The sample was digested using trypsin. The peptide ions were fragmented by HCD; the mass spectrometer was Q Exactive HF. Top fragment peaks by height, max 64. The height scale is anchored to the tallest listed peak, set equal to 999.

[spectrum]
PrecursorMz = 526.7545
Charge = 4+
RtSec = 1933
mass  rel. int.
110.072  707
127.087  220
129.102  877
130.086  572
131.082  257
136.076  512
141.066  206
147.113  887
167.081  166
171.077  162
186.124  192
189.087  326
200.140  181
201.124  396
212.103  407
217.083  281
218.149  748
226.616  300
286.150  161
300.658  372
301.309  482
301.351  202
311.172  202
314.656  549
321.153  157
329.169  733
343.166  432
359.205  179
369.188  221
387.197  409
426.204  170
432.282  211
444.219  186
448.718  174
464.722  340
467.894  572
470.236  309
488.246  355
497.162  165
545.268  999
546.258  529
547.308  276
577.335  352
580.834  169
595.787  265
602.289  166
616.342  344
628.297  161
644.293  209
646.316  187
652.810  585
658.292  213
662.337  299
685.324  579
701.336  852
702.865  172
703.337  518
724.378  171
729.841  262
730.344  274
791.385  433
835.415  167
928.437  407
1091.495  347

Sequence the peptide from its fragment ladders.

The precursor has m/z 526.7545 and charge 4+, which gives a neutral mass of 2102.989 Da.

y series (read from the C-terminus; start 19.018, water plus a proton):
y1 147.113: +128.095 = K
y2 218.149: +71.036 = A
y4 432.282: +214.133 = maybe L/I + T; order not shown
y5 547.308: +115.026 = D
y6 662.337: +115.029 = possibly D
y7 791.385: +129.048 = E
y8 928.437: +137.052 = H
y9 1091.495: +163.058 = Y
MH+ - last y ion: 1012.50 = a gap that this step does not resolve

b ions, from the N-terminus, starting at a proton (1.007):
b2 286.150: +285.143 = maybe E + R, or V + W; order not shown
b3 387.197: +101.047 = T
b4 488.246: +101.049 = T
b5 545.268: +57.022 = G
b6 646.316: +101.048 = T
b7 703.337: +57.021 = G

Between the cleavages of b 703.337 and y 1091.495, by the precursor mass: 310.17 = a gap that this step does not resolve

Reading, N- to C-terminus: [gap 285.143]TTGTG[gap 310.17]YHE[gap 115.029]D[gap 214.133]AK (unresolved stretches are given as masses).

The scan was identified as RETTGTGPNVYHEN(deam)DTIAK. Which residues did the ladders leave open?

Gap 285.143 -> RE (285.144)
Gap 310.17 -> PNV (310.164)
Gap 115.029 -> N(deam) (115.027)
Gap 214.133 -> TI (214.132)
Calculated mass 2102.987 Da; observed 2102.989 Da.

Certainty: 99%
Peaks accounted for: 545.268 b5 | 147.113 y1 | 129.102 y1-H2O | 701.336 y12^2 | 218.149 y2 | 110.072 H immonium | 652.810 y11^2 | 685.324 b7-H2O | 130.086 y1-NH3 | 467.894 y12^3 | 314.656 b6-H2O^2 | 546.258 y9^2 | 703.337 b7 | 136.076 Y immonium | 791.385 y7 | 343.166 b7-H2O^2 | 387.197 b3 | 212.103 internal PN | 928.437 y8 | 201.124 y2-NH3 | 488.246 b4 | 1091.495 y9 | 464.722 y8^2 | 189.087 internal DT-CO | 470.236 b4-H2O | 662.337 y6 | 217.083 internal DT | 547.308 y5 | 730.344 y13^2+i | 595.787 y10^2 | 729.841 y13^2 | 369.188 b3-H2O | 432.282 y4 | 644.293 y11-NH3^2 | 311.172 internal PNV | 646.316 b6 | 200.140 y2-H2O | 359.205 a3 | 448.718 b9-H2O^2 | 497.162 internal HEN(deam)D | 628.297 b6-H2O | 286.150 b2